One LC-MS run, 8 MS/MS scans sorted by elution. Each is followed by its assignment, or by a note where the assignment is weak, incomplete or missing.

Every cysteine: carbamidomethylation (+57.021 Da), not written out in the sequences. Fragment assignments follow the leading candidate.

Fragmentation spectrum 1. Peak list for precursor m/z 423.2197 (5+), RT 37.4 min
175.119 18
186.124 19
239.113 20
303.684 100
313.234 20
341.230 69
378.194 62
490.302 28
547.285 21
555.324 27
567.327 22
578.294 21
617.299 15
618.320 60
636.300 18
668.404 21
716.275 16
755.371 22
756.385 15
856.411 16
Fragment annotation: 175.119 = y1 | 239.113 = int TH | 378.194 = y6²⁺ | 490.302 = b4 | 547.285 = y4 | 578.294 = y10²⁺ | 618.320 = y5 | 755.371 = y6 | 856.411 = y7
Assignment: TKLFPTGPDGELTHADKER, probability 90%
PTMs: none | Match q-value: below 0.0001 | Measured neutral mass: 2111.062 Da
Likely co-fragmented peptide: RAIPEKNVLLSHLAK, charge 4, m/z 423.01; its peaks: 341.230 = b3 | 555.324 = y5 | 567.327 = b5 | 668.404 = y6

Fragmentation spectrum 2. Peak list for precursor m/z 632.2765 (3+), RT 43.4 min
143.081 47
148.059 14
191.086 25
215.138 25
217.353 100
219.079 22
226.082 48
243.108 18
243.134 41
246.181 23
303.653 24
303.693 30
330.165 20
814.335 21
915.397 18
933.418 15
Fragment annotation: 148.059 = y1 | 215.138 = a2 | 243.134 = b2 | 330.165 = b3 | 814.335 = b7-NH3 | 915.397 = y8-H2O | 933.418 = y8
Assignment: LESMQNQMEGVKEENE, probability 90%
PTMs: none | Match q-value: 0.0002 | Measured neutral mass: 1893.808 Da

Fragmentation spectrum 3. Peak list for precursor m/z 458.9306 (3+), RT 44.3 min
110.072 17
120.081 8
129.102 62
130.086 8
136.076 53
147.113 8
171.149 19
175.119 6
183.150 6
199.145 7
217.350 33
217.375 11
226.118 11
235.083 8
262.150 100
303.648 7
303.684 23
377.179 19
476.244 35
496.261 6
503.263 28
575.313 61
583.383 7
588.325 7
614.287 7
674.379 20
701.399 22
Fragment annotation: 171.149 = int VV-CO | 175.119 = y1 | 199.145 = int VV | 262.150 = y2 | 377.179 = y3 | 476.244 = y4 | 575.313 = y5 | 588.325 = b6 | 674.379 = y6 | 701.399 = b7
Assignment: MKAAVSIVVVDSR, probability 99%
PTMs: none | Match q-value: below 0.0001 | Measured neutral mass: 1373.770 Da

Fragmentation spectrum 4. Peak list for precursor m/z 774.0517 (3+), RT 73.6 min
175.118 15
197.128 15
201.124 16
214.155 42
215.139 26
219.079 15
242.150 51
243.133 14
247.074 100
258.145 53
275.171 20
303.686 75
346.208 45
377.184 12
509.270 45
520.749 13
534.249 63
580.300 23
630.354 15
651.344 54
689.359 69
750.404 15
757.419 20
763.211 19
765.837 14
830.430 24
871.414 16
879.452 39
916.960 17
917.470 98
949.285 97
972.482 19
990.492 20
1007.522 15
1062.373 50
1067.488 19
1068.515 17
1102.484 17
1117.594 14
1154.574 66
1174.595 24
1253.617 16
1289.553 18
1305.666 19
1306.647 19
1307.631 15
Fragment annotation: 214.155 = int LQ-CO | 219.079 = a2 | 242.150 = int LQ | 247.074 = b2 | 258.145 = y2-NH3 | 275.171 = y2 | 346.208 = y3 | 377.184 = int AAYA | 509.270 = y4 | 534.249 = b9²⁺ | 580.300 = y5 | 651.344 = y6 | 750.404 = y7 | 879.452 = y8 | 916.960 = y16²⁺ | 972.482 = y17-NH3²⁺ | 990.492 = y9-NH3 | 1007.522 = y9 | 1067.488 = b9 | 1154.574 = y10
Assignment: MDLQANKEHVFQEVAAYAQK, probability 99%
PTMs: none | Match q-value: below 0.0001 | Measured neutral mass: 2319.133 Da

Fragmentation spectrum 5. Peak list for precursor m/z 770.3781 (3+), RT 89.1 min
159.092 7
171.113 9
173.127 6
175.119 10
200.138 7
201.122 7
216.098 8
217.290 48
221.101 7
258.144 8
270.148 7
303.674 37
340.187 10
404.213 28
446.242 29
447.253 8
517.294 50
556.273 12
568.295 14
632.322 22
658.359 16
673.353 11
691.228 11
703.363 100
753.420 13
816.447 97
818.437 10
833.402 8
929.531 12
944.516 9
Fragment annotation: 171.113 = int LG | 173.127 = int SL-CO | 201.122 = int SL | 216.098 = int TN | 258.144 = y2-H2O | 404.213 = y4 | 517.294 = y5 | 556.273 = b6-H2O | 632.322 = y6 | 673.353 = b7 | 703.363 = y7 | 816.447 = y8 | 929.531 = y9
Assignment: ATNSSLVYDSNNNLIADLGAEK, probability 90%
PTMs: none | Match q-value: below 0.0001 | Measured neutral mass: 2308.112 Da

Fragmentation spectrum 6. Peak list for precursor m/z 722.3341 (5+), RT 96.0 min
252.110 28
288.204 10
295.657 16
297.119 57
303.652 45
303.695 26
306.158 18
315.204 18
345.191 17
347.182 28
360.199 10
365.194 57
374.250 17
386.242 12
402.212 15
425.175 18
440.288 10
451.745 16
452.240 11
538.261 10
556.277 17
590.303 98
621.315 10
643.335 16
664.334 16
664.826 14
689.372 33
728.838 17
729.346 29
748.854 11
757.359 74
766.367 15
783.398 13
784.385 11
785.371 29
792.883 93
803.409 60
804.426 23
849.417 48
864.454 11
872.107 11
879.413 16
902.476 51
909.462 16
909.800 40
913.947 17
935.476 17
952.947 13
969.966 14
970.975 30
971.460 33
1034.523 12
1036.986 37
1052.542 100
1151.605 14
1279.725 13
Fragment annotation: 252.110 = b2 | 295.657 = b5²⁺ | 345.191 = b6²⁺ | 347.182 = b3-H2O | 365.194 = b3 | 374.250 = y3 | 402.212 = b7²⁺ | 451.745 = b8²⁺ | 452.240 = y7-H2O²⁺ | 590.303 = b5 | 664.334 = y11²⁺ | 689.372 = b6 | 748.854 = y13-NH3²⁺ | 757.359 = y13²⁺ | 784.385 = y14-NH3²⁺ | 792.883 = y14²⁺ | 803.409 = b7 | 849.417 = y15²⁺ | 902.476 = b8 | 913.947 = y16²⁺ | 970.975 = y17²⁺ | 1034.523 = y8-H2O | 1052.542 = y8
Assignment: HNLPQVNVMNDDGTMNELAGEFAGMDRFEARK as its M+1 isotope, probability 90%
PTMs: none | Measured neutral mass: 3606.634 Da (M+1 peak)

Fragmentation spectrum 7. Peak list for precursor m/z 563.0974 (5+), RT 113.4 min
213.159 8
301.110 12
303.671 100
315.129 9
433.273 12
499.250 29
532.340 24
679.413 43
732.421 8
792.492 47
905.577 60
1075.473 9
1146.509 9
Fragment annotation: 213.159 = int VI | 301.110 = int AND | 315.129 = int ADQ | 433.273 = y4 | 499.250 = b5 | 532.340 = y5 | 679.413 = y6 | 792.492 = y7 | 905.577 = y8
Assignment: LADQAYDFVRDAAANDAVILFVGTKK, probability 60%
Measured neutral mass: 2810.451 Da

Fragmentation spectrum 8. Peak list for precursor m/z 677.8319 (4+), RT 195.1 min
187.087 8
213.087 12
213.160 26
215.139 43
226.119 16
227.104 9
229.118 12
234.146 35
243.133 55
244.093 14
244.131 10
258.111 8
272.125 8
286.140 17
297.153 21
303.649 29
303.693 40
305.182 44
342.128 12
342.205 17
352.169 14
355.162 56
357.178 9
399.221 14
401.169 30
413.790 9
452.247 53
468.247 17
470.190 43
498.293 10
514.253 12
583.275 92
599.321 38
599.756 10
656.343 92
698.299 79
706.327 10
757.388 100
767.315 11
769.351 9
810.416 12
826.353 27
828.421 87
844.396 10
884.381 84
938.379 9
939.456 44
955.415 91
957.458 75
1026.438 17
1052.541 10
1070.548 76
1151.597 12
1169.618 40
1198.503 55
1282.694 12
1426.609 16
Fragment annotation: 213.087 = b2 | 213.160 = int IV | 215.139 = int EI-CO | 227.104 = int PE | 229.118 = int ID | 234.146 = y2 | 243.133 = int EI | 244.093 = int ADG | 258.111 = int EQ | 272.125 = int DGV | 286.140 = int GVE | 305.182 = y3 | 342.128 = b3 | 342.205 = int VEI | 355.162 = int PEQ | 357.178 = int QID | 399.221 = int GVEI | 401.169 = int DGVE | 452.247 = y4 | 468.247 = int PEQI | 470.190 = b4 | 583.275 = b5 | 599.321 = y5 | 656.343 = y6 | 698.299 = b6 | 757.388 = y7 | 769.351 = int PEQIDW | 810.416 = y8-H2O | 828.421 = y8 | 884.381 = b7 | 938.379 = b8-NH3 | 939.456 = y9-H2O | 955.415 = b8 | 957.458 = y9 | 1026.438 = b9 | 1052.541 = y10-H2O | 1070.548 = y10 | 1151.597 = y11-H2O | 1169.618 = y11 | 1198.503 = b11 | 1282.694 = y12 | 1426.609 = b13
Assignment: DPEQIDWAADGVEIVLEATGFFASK, probability 99%
PTMs: none | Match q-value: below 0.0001 | Measured neutral mass: 2707.298 Da

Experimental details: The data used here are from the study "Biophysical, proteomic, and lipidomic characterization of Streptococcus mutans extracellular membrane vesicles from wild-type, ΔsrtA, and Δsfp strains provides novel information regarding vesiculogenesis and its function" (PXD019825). The sample derives from Streptococcus mutans serotype C. Experimental condition: material: cytoplasmic membrane; medium: Terleckyj defined medium; genotype: wild type. Protein cleavage by trypsin. Mass spectrometer: Q Exactive HF.